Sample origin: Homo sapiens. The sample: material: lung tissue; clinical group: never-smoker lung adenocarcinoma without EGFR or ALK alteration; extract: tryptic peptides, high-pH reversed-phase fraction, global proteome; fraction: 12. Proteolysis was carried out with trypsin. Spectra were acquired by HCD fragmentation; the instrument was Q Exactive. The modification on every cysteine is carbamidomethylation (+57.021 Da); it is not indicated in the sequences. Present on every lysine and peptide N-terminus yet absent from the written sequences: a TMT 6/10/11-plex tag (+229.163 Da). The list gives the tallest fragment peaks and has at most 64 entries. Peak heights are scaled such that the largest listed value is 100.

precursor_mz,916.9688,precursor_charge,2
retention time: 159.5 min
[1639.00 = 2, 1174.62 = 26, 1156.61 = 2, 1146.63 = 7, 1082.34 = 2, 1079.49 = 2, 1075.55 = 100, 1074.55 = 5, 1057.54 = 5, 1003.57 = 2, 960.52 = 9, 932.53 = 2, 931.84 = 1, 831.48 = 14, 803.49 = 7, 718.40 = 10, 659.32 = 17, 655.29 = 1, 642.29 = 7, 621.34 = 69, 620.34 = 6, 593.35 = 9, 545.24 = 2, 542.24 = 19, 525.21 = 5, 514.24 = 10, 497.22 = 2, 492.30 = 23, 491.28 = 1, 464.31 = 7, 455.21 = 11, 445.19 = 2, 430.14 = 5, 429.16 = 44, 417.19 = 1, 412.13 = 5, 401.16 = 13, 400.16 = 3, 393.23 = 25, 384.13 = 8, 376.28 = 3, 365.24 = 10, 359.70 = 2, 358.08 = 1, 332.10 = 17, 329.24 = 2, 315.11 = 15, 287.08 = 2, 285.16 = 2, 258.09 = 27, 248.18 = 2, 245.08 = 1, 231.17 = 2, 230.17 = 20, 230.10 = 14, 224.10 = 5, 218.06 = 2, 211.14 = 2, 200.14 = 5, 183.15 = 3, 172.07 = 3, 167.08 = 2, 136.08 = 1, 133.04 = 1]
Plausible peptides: {"YVEPIEDVPCGNIV": "99%"}
PTMs: only the fixed ones
Calculated mass: 1831.9229 Da
Bond coverage: 9 of 13
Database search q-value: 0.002
Protein match: Elongation factor 2 (EEF2, P13639)
Taxon: Homo sapiens
Annotated peaks:
[1639.00 = 2 unknown, 1174.62 = 26 b8, 1156.61 = 2 b8-H2O, 1146.63 = 7 a8, 1082.34 = 2 unknown, 1079.49 = 2 unknown, 1075.55 = 100 b7, 1074.55 = 5 unknown, 1057.54 = 5 b7-H2O, 1003.57 = 2 unknown, 960.52 = 9 b6, 932.53 = 2 a6, 931.84 = 1 unknown, 831.48 = 14 b5, 803.49 = 7 a5, 718.40 = 10 b4, 659.32 = 17 y6, 655.29 = 1 unknown, 642.29 = 7 y6-NH3, 621.34 = 69 b3, 620.34 = 6 unknown, 593.35 = 9 a3, 545.24 = 2 y5-NH3, 542.24 = 19 internal-PCGNI, 525.21 = 5 unknown, 514.24 = 10 unknown, 497.22 = 2 unknown, 492.30 = 23 b2, 491.28 = 1 unknown, 464.31 = 7 a2, 455.21 = 11 internal-PIED, 445.19 = 2 internal-CGNI, 430.14 = 5 unknown, 429.16 = 44 internal-PCGN, 417.19 = 1 unknown, 412.13 = 5 unknown, 401.16 = 13 unknown, 400.16 = 3 unknown, 393.23 = 25 b1, 384.13 = 8 unknown, 376.28 = 3 unknown, 365.24 = 10 a1, 359.70 = 2 unknown, 358.08 = 1 unknown, 332.10 = 17 internal-CGN, 329.24 = 2 unknown, 315.11 = 15 internal-PCG, 287.08 = 2 unknown, 285.16 = 2 internal-GNI, 258.09 = 27 internal-PC, 248.18 = 2 unknown, 245.08 = 1 internal-ED, 231.17 = 2 y2, 230.17 = 20 intact tag, 230.10 = 14 internal-PC-CO, 224.10 = 5 unknown, 218.06 = 2 internal-CG, 211.14 = 2 internal-PI, 200.14 = 5 unknown, 183.15 = 3 internal-PI-CO, 172.07 = 3 internal-GN, 167.08 = 2 unknown, 136.08 = 1 Imm-Y, 133.04 = 1 Imm-C(cam)]